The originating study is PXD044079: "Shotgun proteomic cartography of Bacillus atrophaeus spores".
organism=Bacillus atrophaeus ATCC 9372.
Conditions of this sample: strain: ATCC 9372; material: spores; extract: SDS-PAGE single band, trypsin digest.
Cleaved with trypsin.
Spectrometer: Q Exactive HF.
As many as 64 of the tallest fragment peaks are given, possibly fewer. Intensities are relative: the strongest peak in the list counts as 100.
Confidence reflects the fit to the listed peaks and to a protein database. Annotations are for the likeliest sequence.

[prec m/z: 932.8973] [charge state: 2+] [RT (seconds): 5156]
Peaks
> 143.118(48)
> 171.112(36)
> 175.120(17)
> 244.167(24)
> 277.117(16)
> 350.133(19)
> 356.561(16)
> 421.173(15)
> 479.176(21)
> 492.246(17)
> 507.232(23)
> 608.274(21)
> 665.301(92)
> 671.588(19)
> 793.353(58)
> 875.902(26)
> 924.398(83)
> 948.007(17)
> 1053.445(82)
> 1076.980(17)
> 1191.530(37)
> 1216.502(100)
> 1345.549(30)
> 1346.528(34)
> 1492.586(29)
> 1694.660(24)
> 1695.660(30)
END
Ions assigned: 175.120 (y1 +R), 507.232 (y4 +SMN), 608.274 (y5 +T), 665.301 (y6 +G), 793.353 (y7 +Q), 924.398 (y8 +M), 1053.445 (y9 +E), 1216.502 (y10 +Y), 1345.549 (y11 +E), 1694.660 (y14 +SDF), 171.112 (b2 +AV), 143.118 (a2), 277.117 (internal FE), 350.133 (internal SDF), 479.176 (internal SDFE), 1695.660 (y14+i)
Suggested sequence: AVSDFEYEMQGTSMNR, firm
Precursor mass error: +1.8 ppm | Share of listed intensity explained: 74% | Backbone bonds with an ion: 10 of 15 | Source protein: Phosphopantetheine adenylyltransferase (coaD, A0ABN3ZAN8) | Organism: Bacillus atrophaeus | Neutral mass: 1863.780 Da